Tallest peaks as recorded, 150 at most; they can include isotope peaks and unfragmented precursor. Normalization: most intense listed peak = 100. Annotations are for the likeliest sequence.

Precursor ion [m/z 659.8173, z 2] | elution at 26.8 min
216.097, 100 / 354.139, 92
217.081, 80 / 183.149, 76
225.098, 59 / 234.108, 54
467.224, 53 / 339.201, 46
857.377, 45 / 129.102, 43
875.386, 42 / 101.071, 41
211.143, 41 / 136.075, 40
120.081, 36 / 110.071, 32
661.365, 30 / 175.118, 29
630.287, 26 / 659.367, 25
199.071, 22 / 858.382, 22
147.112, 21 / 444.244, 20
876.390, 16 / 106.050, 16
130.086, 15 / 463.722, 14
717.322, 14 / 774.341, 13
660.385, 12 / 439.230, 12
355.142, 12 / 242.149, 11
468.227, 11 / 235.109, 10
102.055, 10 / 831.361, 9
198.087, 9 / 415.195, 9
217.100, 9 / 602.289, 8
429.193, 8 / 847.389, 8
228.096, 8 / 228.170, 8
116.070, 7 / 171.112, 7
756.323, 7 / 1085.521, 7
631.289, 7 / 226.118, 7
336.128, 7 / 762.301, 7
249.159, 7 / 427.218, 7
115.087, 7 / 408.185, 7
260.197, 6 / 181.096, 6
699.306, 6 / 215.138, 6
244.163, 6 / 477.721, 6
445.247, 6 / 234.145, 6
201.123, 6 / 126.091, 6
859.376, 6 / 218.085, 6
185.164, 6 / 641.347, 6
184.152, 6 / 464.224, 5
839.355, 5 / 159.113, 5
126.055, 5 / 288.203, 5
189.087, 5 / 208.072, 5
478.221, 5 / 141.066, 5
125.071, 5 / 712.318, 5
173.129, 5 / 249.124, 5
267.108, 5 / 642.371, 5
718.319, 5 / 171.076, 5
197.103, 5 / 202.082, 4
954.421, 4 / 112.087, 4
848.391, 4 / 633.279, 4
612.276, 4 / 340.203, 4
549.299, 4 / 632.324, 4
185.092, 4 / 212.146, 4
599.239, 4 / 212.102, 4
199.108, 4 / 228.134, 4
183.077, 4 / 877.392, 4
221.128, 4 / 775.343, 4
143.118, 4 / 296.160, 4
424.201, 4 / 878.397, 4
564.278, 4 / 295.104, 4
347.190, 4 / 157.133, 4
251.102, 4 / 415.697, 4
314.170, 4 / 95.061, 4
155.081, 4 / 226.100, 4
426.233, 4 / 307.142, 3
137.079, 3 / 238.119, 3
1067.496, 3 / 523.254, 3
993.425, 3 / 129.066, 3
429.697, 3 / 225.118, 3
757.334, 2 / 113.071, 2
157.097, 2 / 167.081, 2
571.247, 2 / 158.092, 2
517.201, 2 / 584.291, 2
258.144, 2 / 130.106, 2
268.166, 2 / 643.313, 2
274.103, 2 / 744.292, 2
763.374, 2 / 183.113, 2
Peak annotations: 101.071 imm(Q); 102.055 imm(E); 106.050 y1; 110.071 imm(H); 136.075 imm(Y); 137.079 imm(Y) iso1; 171.112 TP-CO internal; 181.096 TP-H2O internal; 183.149 PI-CO internal; 184.152 PI-CO internal iso1; 197.103 a2; 199.108 TP internal; 211.143 PI internal; 212.146 PI internal iso1; 216.097 y2-H2O; 217.081 y2-NH3; 217.100 y2-H2O iso1; 218.085 y2-NH3 iso1; 225.098 b2; 226.100 b2 iso1; 234.108 y2; 235.109 y2 iso1; 242.149 IQ internal; 251.102 YS internal; 267.108 HE internal; 336.128 b3-H2O; 339.201 PIQ internal; 340.203 PIQ internal iso1; 347.190 y3; 354.139 b3; 355.142 b3 iso1; 426.233 y4-H2O; 427.218 y4-NH3; 429.193 b8-H2O^2+; 429.697 b8-H2O^2+ iso1; 439.230 a4; 444.244 y4; 445.247 y4 iso1; 467.224 b4; 468.227 b4 iso1; 477.721 b9-H2O^2+; 478.221 b9-H2O^2+ iso1; 602.289 a5; 612.276 b5-H2O; 630.287 b5; 631.289 b5 iso1; 699.306 b6-H2O; 717.322 b6; 718.319 b6 iso1; 756.323 b7-H2O; 774.341 b7; 775.343 b7 iso1; 847.389 a8; 848.391 a8 iso1; 857.377 b8-H2O; 858.382 b8-H2O iso1; 875.386 b8; 876.390 b8 iso1; 877.392 b8 iso2; 878.397 b8 iso3; 954.421 b9-H2O; 1085.521 b10
Proposed peptide: SHEIYSGTPIQS
Estimated probability: 99%
Other possibilities: none in contention
Chemical formula: C57H87N15O21; Theoretical neutral mass: 1317.6201 Da; Error: -0.0 ppm; Matched intensity: 67%; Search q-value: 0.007; Protein match: Histone-lysine N-methyltransferase, H3 lysine-79 specific (DOT1, Q04089); Protein positions: 201-212; Species: Saccharomyces cerevisiae; Residues the ladder does not order: S1-H2

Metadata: Species: Saccharomyces cerevisiae. Experimental condition: material: purified Dot1p protein (gel band). Digestion of the proteins employed trypsin. Measurements were performed with Q Exactive HF as the instrument.